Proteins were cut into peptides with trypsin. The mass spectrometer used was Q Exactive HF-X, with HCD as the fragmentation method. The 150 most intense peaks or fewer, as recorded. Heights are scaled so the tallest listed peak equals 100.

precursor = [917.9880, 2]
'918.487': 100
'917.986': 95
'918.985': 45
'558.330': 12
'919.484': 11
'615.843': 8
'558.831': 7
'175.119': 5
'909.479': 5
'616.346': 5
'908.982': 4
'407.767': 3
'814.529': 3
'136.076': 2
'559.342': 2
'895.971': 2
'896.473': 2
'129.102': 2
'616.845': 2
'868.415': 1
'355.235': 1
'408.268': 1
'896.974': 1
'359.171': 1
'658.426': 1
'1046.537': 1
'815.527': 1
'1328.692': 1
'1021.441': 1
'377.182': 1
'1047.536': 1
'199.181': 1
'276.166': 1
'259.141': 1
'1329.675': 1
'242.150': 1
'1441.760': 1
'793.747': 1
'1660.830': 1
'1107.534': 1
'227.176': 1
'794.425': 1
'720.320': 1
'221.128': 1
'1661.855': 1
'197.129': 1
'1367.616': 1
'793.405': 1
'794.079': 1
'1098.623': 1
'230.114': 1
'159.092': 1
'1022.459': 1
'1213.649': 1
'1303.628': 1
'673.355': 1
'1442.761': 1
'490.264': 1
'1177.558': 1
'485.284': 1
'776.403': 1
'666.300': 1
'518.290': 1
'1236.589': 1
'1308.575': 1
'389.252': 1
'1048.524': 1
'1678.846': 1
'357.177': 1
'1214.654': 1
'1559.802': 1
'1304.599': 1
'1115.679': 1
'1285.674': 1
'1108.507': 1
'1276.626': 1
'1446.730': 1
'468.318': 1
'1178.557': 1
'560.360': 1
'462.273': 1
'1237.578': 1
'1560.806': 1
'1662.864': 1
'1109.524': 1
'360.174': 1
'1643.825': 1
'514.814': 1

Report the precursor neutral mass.
The value is 1833.961 Da, the product of (m/z − 1.00728) and 2.

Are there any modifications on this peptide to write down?
No modification to report.

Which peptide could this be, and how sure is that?
FTQLDDSVDRVGLITR (confidence 99%)

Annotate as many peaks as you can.
175.12: y1, 199.18: int(LI-CO), 221.13: a2, 227.18: int(LI), 230.11: int(TQ), 242.15: int(QL), 259.14: y2-NH3, 276.17: y2, 357.18: int(QLD), 359.17: b3-H2O, 360.17: b3-H2O isotope, 377.18: b3, 389.25: y3, 462.27: a4, 490.26: b4, 514.81: y9++, 558.33: y10++, 558.83: y10++ isotope, 615.84: y11++, 616.35: y11++ isotope, 616.85: y11++ 2nd isotope, 658.43: y6, 673.36: y12++, 720.32: b6, 814.53: y7, 815.53: y7 isotope, 908.98: prec-H2O++, 909.48: prec-H2O++ isotope, 917.99: prec++, 918.49: prec++ isotope, 918.99: prec++ 2nd isotope, 919.48: prec++ 3rd isotope, 1021.44: b9, 1098.62: y10-NH3, 1177.56: b10, 1178.56: b10 isotope, 1213.65: y11-NH3, 1214.65: y11-NH3 isotope, 1276.63: b11, 1328.69: y12-NH3, 1441.76: y13-NH3, 1442.76: y13-NH3 isotope, 1446.73: b13, 1559.80: b14, 1560.81: b14 isotope, 1643.83: b15-NH3, 1660.83: b15

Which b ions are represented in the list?
b3, b4, b6, b9, b10, b11, b13, b14 and b15.

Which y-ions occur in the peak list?
y1, y2, y3, y6, y7, y9, y10, y11 and y12.